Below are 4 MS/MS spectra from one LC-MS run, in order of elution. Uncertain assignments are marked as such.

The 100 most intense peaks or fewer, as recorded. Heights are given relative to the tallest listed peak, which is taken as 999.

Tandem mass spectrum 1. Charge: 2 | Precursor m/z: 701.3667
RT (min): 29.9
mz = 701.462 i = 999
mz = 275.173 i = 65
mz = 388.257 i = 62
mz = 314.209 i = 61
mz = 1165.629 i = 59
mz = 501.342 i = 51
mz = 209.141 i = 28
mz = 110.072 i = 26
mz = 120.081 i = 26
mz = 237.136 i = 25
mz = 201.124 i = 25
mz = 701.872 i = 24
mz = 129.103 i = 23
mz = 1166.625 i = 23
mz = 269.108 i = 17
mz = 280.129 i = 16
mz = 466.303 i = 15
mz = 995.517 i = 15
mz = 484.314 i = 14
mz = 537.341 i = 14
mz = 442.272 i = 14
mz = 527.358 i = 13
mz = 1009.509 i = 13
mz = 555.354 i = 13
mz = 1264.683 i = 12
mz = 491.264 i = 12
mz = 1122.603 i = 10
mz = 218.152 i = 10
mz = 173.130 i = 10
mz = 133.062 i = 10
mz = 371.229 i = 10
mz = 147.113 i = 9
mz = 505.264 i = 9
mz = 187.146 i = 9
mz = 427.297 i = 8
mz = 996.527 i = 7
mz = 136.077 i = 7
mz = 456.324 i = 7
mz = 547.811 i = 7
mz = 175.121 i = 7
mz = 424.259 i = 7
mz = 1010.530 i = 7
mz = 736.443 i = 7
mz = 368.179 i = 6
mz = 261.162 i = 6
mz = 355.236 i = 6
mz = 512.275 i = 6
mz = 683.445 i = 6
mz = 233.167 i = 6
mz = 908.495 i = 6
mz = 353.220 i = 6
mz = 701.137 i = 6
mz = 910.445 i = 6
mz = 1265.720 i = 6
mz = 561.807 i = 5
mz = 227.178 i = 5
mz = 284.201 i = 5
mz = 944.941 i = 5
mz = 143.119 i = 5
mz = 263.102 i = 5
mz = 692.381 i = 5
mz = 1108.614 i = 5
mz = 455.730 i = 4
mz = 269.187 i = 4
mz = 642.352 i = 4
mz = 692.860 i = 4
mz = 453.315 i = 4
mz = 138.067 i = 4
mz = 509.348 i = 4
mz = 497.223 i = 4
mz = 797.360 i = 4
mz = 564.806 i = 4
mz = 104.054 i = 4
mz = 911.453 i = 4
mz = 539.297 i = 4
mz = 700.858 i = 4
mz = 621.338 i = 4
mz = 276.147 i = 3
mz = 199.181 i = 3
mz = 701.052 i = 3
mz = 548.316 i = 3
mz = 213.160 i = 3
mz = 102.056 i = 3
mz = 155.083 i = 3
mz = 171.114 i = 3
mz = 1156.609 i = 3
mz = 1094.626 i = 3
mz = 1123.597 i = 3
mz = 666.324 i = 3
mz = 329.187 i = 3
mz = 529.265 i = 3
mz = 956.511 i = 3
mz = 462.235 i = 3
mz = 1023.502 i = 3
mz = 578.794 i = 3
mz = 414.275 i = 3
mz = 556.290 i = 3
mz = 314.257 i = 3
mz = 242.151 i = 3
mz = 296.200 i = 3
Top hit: MHVEKGDLVLFN (0.85)
Theoretical neutral mass: 1400.7122 Da
Explained intensity: 9%
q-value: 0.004
Annotated peaks: 102.056 is immonium E, 104.054 is immonium M, 110.072 is immonium H, 120.081 is immonium F, 133.062 is y1, 263.102 is y2-NH3, 269.108 is b2, 280.129 is y2, 368.179 is b3, 455.730 is b8++, 497.223 is b4, 505.264 is b9++, 561.807 is b10++, 692.860 is parent-NH3++, 797.360 is b7, 910.445 is b8, 911.453 is b8 isotope, 1009.509 is b9, 1122.603 is b10, 1123.597 is b10 isotope

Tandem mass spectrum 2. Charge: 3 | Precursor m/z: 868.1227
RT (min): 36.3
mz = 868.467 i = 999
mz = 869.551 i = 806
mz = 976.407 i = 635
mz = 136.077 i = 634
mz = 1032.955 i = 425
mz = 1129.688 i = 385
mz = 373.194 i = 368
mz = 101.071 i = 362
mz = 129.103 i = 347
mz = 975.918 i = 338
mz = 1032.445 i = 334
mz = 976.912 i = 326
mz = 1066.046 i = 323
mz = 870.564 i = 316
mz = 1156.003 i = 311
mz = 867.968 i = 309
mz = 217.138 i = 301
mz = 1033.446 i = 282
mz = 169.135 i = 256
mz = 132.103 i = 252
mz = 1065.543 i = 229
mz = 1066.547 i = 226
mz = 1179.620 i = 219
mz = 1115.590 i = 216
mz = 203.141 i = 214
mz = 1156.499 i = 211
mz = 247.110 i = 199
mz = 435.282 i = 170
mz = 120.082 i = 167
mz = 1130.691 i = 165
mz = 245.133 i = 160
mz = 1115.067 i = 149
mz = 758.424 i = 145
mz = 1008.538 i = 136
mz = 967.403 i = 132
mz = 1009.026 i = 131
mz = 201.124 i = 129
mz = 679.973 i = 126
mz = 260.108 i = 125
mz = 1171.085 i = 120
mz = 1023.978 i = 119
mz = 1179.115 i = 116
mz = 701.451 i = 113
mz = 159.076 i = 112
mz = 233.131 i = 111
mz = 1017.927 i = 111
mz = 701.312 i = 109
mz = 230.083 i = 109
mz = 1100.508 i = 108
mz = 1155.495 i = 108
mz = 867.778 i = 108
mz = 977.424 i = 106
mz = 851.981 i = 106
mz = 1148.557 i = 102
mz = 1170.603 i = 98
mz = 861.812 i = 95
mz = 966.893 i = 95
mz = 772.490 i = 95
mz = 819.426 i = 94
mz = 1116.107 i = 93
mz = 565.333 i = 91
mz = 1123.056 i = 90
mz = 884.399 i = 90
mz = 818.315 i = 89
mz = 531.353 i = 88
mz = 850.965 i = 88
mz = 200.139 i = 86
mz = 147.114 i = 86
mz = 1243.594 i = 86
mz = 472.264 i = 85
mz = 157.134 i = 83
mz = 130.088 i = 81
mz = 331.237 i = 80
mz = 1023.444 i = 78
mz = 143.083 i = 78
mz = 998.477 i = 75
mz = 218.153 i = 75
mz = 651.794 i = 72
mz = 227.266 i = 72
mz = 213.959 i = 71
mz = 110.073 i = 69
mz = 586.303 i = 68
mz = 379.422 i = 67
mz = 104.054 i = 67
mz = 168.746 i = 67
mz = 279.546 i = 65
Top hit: LMQVNWEGEKEQPYPAGLSILAK picked at isotope +1 (0.99)
Theoretical neutral mass: 2600.3309 Da
Explained intensity: 36%
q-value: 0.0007
Annotated peaks: 101.071 is immonium Q, 104.054 is immonium M, 129.103 is y1-H2O, 130.088 is y1-NH3, 136.077 is immonium Y, 147.114 is y1, 200.139 is y2-H2O, 201.124 is y2-NH3, 217.138 is a2, 218.153 is y2, 245.133 is b2, 331.237 is y3, 373.194 is b3, 435.282 is y9++, 472.264 is b4, 531.353 is y5, 565.333 is y11++, 586.303 is b5, 701.451 is y7, 772.490 is y8, 850.965 is y16++, 884.399 is b7-NH3, 1008.538 is y18++, 1065.543 is y19++, 1066.046 is y19++ isotope, 1066.547 is y19++ 2nd isotope, 1115.067 is y20++, 1129.688 is y11, 1130.691 is y11 isotope, 1170.603 is y21-NH3++, 1179.115 is y21++, 1179.620 is y21++ isotope

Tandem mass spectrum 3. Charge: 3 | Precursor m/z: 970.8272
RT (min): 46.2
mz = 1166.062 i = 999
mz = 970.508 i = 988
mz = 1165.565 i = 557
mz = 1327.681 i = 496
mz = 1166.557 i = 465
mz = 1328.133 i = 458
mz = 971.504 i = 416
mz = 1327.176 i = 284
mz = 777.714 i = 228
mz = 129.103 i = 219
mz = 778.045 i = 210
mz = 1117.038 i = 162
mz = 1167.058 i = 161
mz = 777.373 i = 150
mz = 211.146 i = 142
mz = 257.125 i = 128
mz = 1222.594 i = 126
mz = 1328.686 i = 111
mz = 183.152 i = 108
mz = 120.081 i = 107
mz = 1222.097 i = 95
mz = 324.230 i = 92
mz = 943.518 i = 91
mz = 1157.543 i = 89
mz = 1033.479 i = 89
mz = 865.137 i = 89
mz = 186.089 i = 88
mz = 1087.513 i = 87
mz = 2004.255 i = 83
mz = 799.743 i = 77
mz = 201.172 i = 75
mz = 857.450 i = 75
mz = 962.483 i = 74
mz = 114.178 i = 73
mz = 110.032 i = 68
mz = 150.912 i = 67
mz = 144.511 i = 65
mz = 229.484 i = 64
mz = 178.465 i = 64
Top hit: NAAPILPPAAFSAYFRPDAAFGEMAASR picked at isotope +1 (0.60)
Annotated peaks: 120.081 is immonium F, 186.089 is b2, 257.125 is b3, 324.230 is int(PIL), 1117.038 is y21++, 1165.565 is y22++, 1166.062 is y22++ isotope, 1166.557 is y22++ 2nd isotope, 1167.058 is y22++ 3rd isotope, 1222.097 is y23++, 1222.594 is y23++ isotope, 1327.176 is y25++, 1327.681 is y25++ isotope

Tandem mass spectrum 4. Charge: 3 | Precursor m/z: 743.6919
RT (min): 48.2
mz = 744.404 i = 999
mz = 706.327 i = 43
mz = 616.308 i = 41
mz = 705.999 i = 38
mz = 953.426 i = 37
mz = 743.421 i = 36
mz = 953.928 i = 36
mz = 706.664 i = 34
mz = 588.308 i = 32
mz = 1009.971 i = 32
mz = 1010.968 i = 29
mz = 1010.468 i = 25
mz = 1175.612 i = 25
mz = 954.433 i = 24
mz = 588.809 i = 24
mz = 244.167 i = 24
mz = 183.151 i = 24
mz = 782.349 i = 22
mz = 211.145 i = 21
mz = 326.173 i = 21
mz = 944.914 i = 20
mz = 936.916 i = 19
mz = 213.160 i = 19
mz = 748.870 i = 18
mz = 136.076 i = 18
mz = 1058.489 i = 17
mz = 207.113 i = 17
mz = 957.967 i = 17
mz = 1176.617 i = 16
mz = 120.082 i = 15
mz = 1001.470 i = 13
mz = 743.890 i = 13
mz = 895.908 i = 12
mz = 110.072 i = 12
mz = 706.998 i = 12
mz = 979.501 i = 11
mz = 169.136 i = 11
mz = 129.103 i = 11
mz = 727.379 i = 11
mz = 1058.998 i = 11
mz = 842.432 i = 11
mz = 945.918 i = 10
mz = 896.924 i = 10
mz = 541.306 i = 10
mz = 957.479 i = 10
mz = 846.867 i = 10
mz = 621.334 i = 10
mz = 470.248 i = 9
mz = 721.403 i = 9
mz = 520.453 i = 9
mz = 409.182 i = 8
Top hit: IPLDVEGADFMYSVIAPEPK with a calcium ion in place of two protons (+37.947 Da); the site is not settled (0.40)
Annotated peaks: 120.082 is immonium F, 129.103 is y1-H2O, 136.076 is immonium Y, 183.151 is a2, 211.145 is b2, 244.167 is y2, 326.173 is int(PLD), 541.306 is y5, 705.999 is y19+++, 895.908 is y16++, 944.914 is y17-NH3++, 953.426 is y17++, 953.928 is y17++ isotope, 954.433 is y17++ 2nd isotope, 1001.470 is y18-NH3++, 1009.971 is y18++, 1010.468 is y18++ isotope, 1010.968 is y18++ 2nd isotope, 1058.489 is y19++, 1058.998 is y19++ isotope

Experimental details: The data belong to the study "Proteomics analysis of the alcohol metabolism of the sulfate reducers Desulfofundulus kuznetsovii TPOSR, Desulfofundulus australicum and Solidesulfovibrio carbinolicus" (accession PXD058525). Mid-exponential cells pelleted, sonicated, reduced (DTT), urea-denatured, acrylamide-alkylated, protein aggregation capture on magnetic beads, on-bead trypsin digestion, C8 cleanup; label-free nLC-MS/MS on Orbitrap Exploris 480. Sample details: material: cells; genotype: wild type; treatment: electron donor: methanol; dose: 20 mM; medium: sulfate basal medium with cobalt and vitamin B12; time: mid-exponential phase. Protease: trypsin. The spectra come from Orbitrap Exploris 480, and fragmentation was by HCD.